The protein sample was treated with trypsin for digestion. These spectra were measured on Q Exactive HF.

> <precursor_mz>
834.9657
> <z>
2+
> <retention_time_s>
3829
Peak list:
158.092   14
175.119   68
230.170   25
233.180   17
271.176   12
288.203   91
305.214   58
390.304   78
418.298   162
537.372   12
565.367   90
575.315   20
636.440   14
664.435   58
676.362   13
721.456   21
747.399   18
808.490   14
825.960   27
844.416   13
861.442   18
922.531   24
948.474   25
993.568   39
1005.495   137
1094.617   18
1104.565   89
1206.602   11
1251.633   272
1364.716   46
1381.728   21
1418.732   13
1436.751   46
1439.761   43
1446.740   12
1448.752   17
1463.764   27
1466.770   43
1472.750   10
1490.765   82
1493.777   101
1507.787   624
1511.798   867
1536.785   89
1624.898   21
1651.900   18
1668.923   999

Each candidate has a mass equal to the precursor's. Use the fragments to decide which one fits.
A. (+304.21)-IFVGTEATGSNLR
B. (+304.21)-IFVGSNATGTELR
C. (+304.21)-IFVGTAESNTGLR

Select B ((+304.21)-IFVGSNATGTELR). Matched b and y ions: 11 for A, 19 for B and 11 for C.

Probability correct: 99%
Annotation:
158.09,y1-NH3
175.12,y1
271.18,y2-NH3
288.20,y2
305.21,cleaved tag
390.30,a1
418.30,b1
537.37,a2
565.37,b2
575.32,y5
636.44,a3
664.44,b3
676.36,y6
721.46,b4
747.40,y7
808.49,b5
825.96,p-H2O++
844.42,y8-NH3
861.44,y8
922.53,b6
948.47,y9
993.57,b7
1005.50,y10
1094.62,b8
1104.57,y11
1251.63,y12
1381.73,b11
1668.92,p